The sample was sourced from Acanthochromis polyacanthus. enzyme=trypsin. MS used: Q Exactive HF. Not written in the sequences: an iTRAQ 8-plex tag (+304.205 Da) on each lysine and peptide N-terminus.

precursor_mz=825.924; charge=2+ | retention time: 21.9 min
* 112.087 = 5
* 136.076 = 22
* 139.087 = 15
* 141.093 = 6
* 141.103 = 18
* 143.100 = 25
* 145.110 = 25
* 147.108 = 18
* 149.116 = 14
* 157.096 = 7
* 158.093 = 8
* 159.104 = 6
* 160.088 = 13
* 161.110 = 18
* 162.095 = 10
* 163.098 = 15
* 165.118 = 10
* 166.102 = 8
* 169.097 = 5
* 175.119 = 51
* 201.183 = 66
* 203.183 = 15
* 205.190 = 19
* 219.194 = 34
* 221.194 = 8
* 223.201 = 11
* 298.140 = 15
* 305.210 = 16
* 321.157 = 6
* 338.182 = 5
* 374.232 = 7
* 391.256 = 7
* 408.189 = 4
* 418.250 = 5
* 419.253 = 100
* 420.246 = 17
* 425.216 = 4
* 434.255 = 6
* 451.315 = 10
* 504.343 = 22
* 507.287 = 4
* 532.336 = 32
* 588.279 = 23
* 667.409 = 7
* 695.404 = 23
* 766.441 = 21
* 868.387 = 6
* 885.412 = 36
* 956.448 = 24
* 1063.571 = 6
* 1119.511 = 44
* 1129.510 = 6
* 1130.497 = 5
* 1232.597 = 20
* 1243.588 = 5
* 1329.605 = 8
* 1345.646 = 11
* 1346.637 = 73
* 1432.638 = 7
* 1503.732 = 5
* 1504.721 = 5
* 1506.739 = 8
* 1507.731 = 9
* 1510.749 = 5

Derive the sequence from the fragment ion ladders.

Precursor record: m/z 825.924 | charge 2+ | neutral mass 1649.833 Da.

y-ion ladder, read starting at the C-terminus, from H2O plus a proton (19.018):
y1 175.119: +156.101 = R
y2 338.182: +163.063 = Y
y3 425.216: +87.034 = S
y4 588.279: +163.063 = Y
y ion 885.412: +297.133 = unidentified residues
y ion 956.448: +71.036 = A
y ion 1119.511: +163.063 = Y
y ion 1232.597: +113.086 = L/I
The gap from the last y ion to the whole peptide (MH+) is 418.24, which corresponds to N with the terminal +304.21

b series | from N-terminus | start H+ (1.007):
b1 419.253: +418.246 = N with the terminal +304.21
b2 532.336: +113.083 = L/I
b3 695.404: +163.068 = Y
b4 766.441: +71.037 = A
b ion 1063.571: +297.130 = unidentified residues

Sequence with mass gaps: NLYA<gap 297.130>YSYR. Each L may be isoleucine.

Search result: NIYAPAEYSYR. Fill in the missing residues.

297.130 Da is PAE, whose residues add up to 297.132.
Total: 1649.836 Da calculated, 1649.833 Da from the precursor.

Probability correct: 99%
Assignments:
112.087: immonium R-NH3
136.076: immonium Y
141.103: int. AP-CO
158.093: y1-NH3
169.097: int. AP
175.119: y1
298.140: int. PAE
321.157: y2-NH3
338.182: y2
408.189: y3-NH3
419.253: b1
425.216: y3
504.343: a2
532.336: b2
588.279: y4
667.409: a3
695.404: b3
766.441: b4
868.387: y7-NH3
885.412: y7
956.448: y8
1063.571: b7
1119.511: y9
1232.597: y10